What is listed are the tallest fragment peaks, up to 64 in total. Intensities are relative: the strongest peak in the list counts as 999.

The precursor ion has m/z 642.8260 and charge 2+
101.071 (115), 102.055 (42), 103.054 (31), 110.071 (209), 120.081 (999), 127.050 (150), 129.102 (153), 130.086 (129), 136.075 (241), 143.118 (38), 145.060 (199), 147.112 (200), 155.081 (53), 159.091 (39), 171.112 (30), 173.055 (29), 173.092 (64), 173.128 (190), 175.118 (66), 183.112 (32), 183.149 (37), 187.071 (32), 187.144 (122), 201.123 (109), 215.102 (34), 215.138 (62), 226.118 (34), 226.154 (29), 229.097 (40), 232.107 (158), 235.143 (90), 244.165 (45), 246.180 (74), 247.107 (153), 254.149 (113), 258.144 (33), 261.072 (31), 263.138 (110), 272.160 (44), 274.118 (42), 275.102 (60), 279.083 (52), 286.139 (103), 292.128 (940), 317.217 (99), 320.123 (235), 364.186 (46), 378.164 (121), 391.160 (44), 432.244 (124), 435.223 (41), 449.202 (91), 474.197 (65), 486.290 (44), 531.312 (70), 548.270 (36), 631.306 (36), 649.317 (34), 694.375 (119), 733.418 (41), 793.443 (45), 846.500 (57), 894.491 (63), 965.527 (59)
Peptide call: (+57.02)-DFATVYVDAVK (0.75) or D(+57.02)FATVYVDAVK (0.10)
Too few site-determining ions to place the modification firmly.
Protein: Apolipoprotein A-I (Apoa1, P04639); Organism: Rattus norvegicus; Precursor neutral mass: 1283.637 Da
Explained peaks (top candidate):
101.071 (115) = ?, 102.055 (42) = ?, 103.054 (31) = ?, 110.071 (209) = ?, 120.081 (999) = imm(F), 127.050 (150) = ?, 129.102 (153) = y(1)-H2O, 130.086 (129) = y(1)-NH3, 136.075 (241) = imm(Y), 143.118 (38) = int(AV-CO), 145.060 (199) = a(1), 147.112 (200) = y(1), 155.081 (53) = int(AT-H2O), 159.091 (39) = ?, 171.112 (30) = int(AV), 173.055 (29) = b(1), 173.092 (64) = int(AT), 173.128 (190) = int(TV-CO), 175.118 (66) = ?, 183.112 (32) = int(TV-H2O), 183.149 (37) = ?, 187.071 (32) = int(DA), 187.144 (122) = ?, 201.123 (109) = int(TV), 215.102 (34) = int(VD), 215.138 (62) = ?, 226.118 (34) = ?, 226.154 (29) = ?, 229.097 (40) = ?, 232.107 (158) = ?, 235.143 (90) = int(VY-CO), 244.165 (45) = ?, 246.180 (74) = y(2), 247.107 (153) = ?, 254.149 (113) = int(ATV-H2O), 258.144 (33) = ?, 261.072 (31) = ?, 263.138 (110) = int(VY), 272.160 (44) = int(ATV), 274.118 (42) = ?, 275.102 (60) = ?, 279.083 (52) = ?, 286.139 (103) = int(VDA), 292.128 (940) = a(2), 317.217 (99) = y(3), 320.123 (235) = b(2), 364.186 (46) = int(TVY), 378.164 (121) = int(YVD), 391.160 (44) = b(3), 432.244 (124) = y(4), 435.223 (41) = int(ATVY), 449.202 (91) = int(YVDA), 474.197 (65) = b(4)-H2O, 486.290 (44) = ?, 531.312 (70) = y(5), 548.270 (36) = ?, 631.306 (36) = ?, 649.317 (34) = ?, 694.375 (119) = y(6), 733.418 (41) = ?, 793.443 (45) = y(7), 846.500 (57) = ?, 894.491 (63) = y(8), 965.527 (59) = y(9)

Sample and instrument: Biological source: Rattus norvegicus. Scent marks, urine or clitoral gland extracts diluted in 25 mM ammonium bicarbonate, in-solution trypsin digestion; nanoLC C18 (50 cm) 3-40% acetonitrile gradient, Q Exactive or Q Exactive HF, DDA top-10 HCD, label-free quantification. Sample details: method: nanoLC-MS/MS, data-dependent acquisition, label-free. The proteins had been digested by trypsin.